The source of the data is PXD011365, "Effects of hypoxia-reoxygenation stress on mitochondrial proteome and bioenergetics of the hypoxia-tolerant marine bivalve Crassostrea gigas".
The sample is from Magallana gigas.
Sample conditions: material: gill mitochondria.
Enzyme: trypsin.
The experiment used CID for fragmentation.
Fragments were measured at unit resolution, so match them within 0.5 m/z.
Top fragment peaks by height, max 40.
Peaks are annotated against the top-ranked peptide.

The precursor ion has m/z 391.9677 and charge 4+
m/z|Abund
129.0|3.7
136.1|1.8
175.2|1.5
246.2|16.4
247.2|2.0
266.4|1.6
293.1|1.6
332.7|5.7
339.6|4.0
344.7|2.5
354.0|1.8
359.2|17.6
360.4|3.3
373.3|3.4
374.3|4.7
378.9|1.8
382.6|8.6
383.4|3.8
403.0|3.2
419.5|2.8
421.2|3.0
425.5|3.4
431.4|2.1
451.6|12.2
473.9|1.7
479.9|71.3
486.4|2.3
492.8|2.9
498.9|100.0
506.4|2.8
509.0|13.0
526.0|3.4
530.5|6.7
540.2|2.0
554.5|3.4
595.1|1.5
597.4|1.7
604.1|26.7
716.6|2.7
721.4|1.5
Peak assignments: 246.2 (y2); 359.2 (y3); 506.4 (y4); 716.6 (y6); 451.6 (y8^2); 509.0 (y9^2); 382.6 (y10^3); 479.9 (y12^3); 498.9 (y13^3); 129.0 (b2); 421.2 (b4); 332.7 (b6^2); 721.4 (b7); 530.5 (b10^2); 604.1 (b11^2); 136.1 (Y immonium); 360.4 (y3 isotope)
Assignment: AGYEKDGKPLFIAR
Assignment confidence: secure
Chemical formula: C72H113N19O20
Bonds covered: 10 of 13
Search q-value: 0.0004
Measured neutral mass: 1563.842 Da